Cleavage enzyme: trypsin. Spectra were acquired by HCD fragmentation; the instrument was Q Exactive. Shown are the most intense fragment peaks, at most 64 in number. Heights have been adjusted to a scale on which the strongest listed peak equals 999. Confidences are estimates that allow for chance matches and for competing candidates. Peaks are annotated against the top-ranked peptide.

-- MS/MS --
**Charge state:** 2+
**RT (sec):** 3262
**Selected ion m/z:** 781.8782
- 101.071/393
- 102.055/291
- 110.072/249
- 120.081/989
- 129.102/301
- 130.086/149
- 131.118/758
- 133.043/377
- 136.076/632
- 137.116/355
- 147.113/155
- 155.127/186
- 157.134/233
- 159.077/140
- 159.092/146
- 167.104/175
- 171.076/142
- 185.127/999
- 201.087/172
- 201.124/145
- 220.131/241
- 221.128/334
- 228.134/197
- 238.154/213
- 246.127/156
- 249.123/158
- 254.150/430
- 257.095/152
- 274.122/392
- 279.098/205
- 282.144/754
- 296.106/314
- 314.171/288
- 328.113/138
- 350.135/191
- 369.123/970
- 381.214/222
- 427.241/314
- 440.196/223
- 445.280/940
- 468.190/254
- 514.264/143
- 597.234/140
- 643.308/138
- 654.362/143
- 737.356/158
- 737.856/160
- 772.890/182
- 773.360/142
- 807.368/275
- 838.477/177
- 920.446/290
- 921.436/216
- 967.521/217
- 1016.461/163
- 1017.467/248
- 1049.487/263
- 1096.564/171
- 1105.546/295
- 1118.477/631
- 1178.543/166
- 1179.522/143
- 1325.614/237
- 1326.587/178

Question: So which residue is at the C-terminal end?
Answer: Arginine, R.

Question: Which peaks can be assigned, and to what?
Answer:
102.055,Imm-E
120.081,Imm-F
133.043,Imm-C(cam)
185.127,y1
221.128,b2-NH3
238.154,b2
445.280,y3
514.264,b4
643.308,b5
737.356,y11-H2O++
737.856,y11-NH3++
773.360,prec-NH3++
807.368,y6
920.446,y7
1049.487,y8
1118.477,b9
1178.543,y9
1325.614,y10

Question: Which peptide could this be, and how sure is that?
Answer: AR(+10.01)FEELC(+57.02)SDLFR(+10.01)
Confidence: 99%

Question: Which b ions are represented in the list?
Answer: b2, b4, b5 and b9.

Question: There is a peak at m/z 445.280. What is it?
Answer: The peak at m/z 445.280 is y3: the last 3 residues (LFR), charge 1+.